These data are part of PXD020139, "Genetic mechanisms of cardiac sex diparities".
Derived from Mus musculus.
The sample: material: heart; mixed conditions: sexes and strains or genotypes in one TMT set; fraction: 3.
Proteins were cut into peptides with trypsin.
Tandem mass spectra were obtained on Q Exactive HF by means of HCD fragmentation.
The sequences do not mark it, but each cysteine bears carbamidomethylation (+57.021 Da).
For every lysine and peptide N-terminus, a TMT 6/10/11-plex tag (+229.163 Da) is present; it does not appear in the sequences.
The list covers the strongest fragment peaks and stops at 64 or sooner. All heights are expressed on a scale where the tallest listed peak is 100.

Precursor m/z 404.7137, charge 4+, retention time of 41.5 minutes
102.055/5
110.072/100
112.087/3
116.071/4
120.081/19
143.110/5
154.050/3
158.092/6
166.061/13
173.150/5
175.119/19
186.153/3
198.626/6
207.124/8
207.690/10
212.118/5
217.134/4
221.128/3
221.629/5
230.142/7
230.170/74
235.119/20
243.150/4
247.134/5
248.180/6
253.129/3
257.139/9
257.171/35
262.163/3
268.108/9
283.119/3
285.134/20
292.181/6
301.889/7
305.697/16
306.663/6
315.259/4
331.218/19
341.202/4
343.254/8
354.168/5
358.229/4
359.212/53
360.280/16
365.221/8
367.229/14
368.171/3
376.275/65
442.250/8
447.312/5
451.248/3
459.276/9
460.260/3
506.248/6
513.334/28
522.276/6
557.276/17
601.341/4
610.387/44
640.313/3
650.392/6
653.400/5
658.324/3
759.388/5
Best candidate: EM(ox)DTFHPHK
ID confidence: 0.95
Mods: oxidation on M2; Elemental formula: C66[13C]8H112N16[15N]2O20S; Calculated monoisotopic mass: 1614.8230 Da; Backbone bonds with an ion: 5 of 8; Order taken from the database: D3-H6
What each peak is:
- 110.072: Imm-H
- 230.170: whole tag
- 376.275: y1
- 359.212: b1
- 610.387: y3
- 257.171: y2++
- 513.334: y2
- 285.134: internal FH
- 235.119: internal HP
- 331.218: a1
- 120.081: Imm-F
- 557.276: b3-CH4SO
- 305.697: y3++
- 257.139: internal FH-CO
- 207.124: internal HP-CO
- 442.250: b2-CH4SO
- 506.248: b2
- 102.055: Imm-E
- 658.324: b4-CH4SO